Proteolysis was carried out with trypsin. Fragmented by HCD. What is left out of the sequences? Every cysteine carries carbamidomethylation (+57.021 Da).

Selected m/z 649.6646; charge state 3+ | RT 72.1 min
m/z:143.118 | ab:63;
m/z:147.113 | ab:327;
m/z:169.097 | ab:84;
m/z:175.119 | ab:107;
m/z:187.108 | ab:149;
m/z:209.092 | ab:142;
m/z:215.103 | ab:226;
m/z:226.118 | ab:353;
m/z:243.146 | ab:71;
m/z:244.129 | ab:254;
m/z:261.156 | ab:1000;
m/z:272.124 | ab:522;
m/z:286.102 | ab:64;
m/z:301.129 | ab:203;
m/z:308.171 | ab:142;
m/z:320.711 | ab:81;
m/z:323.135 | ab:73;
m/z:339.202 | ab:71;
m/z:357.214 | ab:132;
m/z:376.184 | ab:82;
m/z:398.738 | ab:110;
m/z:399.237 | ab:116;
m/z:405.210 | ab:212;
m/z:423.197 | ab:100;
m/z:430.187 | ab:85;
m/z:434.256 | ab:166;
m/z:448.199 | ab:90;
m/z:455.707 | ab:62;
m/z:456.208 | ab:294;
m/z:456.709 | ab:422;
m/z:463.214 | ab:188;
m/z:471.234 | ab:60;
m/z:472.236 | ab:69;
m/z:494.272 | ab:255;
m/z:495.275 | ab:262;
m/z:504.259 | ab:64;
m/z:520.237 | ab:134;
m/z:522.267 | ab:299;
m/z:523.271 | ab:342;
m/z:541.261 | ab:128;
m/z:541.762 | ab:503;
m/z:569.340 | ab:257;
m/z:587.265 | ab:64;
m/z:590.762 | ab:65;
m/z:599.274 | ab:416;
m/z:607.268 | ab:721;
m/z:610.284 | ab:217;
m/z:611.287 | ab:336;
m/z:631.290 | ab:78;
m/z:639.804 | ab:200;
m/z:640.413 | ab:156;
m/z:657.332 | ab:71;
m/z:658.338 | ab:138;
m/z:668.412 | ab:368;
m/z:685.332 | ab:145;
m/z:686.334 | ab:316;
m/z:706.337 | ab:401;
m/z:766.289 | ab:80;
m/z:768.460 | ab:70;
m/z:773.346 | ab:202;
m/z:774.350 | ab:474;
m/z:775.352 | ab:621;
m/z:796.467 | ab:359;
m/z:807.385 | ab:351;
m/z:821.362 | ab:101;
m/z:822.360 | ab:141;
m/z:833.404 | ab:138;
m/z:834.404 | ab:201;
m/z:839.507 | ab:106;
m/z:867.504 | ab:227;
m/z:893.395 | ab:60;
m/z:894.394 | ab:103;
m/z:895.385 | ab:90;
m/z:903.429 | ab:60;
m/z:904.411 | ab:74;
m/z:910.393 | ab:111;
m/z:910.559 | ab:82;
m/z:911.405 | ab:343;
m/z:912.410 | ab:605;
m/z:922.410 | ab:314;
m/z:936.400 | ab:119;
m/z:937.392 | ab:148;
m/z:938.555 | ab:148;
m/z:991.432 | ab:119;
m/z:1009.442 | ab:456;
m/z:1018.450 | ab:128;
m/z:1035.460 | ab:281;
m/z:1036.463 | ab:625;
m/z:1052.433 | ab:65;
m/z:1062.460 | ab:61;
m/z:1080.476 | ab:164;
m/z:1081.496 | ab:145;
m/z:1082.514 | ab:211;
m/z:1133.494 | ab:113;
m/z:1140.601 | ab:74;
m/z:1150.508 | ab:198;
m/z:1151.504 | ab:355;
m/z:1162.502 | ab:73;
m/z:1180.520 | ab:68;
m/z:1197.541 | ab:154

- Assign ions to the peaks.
  m/z 175.12: y1
m/z 398.74: b7 2+
m/z 399.24: b3
m/z 405.21: y3
m/z 434.26: b8 2+
m/z 520.24: y4
m/z 569.34: b5
m/z 607.27: y5
m/z 631.29: y12-H2O 2+
m/z 640.41: a6
m/z 668.41: b6
m/z 706.34: y6
m/z 796.47: b7
m/z 807.39: y7
m/z 839.51: a8
m/z 867.50: b8
m/z 904.41: y8-H2O
m/z 922.41: y8
m/z 991.43: y9-H2O
m/z 1009.44: y9
m/z 1062.46: y10-H2O
m/z 1080.48: y10
m/z 1133.49: y11-H2O
m/z 1140.60: b11

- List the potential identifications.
  LRELGVQAASDTVSDTER, 0.99